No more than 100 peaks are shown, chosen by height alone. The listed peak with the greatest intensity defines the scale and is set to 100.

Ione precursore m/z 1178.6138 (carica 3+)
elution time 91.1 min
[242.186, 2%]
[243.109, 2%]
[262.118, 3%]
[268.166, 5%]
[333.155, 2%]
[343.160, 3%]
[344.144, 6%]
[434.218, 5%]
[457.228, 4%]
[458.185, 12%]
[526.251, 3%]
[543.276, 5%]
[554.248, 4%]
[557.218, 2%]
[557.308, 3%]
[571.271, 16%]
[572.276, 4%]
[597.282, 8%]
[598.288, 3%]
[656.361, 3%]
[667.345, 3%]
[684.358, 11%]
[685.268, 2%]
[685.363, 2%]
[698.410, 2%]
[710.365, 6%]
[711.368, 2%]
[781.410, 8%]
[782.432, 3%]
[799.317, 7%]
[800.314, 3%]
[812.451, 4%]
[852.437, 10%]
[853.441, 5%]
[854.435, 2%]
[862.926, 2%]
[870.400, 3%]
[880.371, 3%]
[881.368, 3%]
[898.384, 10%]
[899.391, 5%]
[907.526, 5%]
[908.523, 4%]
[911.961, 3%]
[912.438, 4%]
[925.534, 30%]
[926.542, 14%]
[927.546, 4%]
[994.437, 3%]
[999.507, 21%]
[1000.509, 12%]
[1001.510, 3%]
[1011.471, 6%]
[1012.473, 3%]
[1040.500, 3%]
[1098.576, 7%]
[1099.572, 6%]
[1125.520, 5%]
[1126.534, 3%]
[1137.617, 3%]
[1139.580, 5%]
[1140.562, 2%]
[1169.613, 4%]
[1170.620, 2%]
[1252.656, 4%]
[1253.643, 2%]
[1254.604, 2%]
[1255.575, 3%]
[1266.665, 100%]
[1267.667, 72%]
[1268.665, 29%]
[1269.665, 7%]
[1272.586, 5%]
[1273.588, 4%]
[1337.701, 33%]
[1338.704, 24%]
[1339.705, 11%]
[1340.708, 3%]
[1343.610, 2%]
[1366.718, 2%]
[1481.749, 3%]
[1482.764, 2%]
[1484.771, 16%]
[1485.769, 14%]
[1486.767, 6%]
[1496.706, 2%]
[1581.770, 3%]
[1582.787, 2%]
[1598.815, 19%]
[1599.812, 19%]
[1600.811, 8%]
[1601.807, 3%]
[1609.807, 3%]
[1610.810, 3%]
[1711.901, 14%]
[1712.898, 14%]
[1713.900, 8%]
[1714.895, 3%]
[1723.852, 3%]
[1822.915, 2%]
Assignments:
242.19	internal IK
243.11	internal QN
262.12	internal NF
268.17	internal PAV
333.16	internal NFA
343.16	b3
344.14	internal IDD
434.22	y3
457.23	internal IDDL
458.19	b4
543.28	a5
554.25	b5-17
557.22	internal PDGTGE
557.31	internal PAVFAA
571.27	b5
572.28	b5+i
597.28	y4
598.29	y4+i
656.36	a6
684.36	b6
685.36	b6+i
710.37	y5
711.37	y5+i
781.41	y6
812.45	b7
852.44	y7
853.44	y7+i
907.53	b8-18
908.52	b8-18+i
911.96	b17(2+)
925.53	b8
926.54	b8+i
927.55	b8+2i
999.51	y8
1000.51	y8+i
1001.51	y8+2i
1098.58	y9
1099.57	y9+i
1137.62	b10
1169.61	y10
1170.62	y10+i
1266.67	y11
1267.67	y11+i
1268.67	y11+2i
1269.67	y11+3i
1337.70	y12
1338.70	y12+i
1339.71	y12+2i
1340.71	y12+3i
1481.75	b14
1482.76	b14+i
1484.77	y13
1485.77	y13+i
1486.77	y13+2i
1598.82	y14
1599.81	y14+i
1600.81	y14+2i
1601.81	y14+3i
1609.81	b15
1610.81	b15+i
1711.90	y15
1712.90	y15+i
1713.90	y15+2i
1714.90	y15+3i
1723.85	b16
1822.92	b17
Hits:
#1 NIDDLIKIPDGTGEQNVLNFAPAVFAALYMQR (99%)
Modifications: none
Molecular formula: C159H249N41O48S
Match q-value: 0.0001
Neutral mass: 3532.820 Da
Residues whose order the peaks leave open: N1-D3, P9-D10, G11-E14, M30-R32

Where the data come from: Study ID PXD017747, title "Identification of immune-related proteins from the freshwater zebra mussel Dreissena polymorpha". Species of origin: Dreissena polymorpha. Proteolysis: trypsin. The instrument was Q Exactive HF.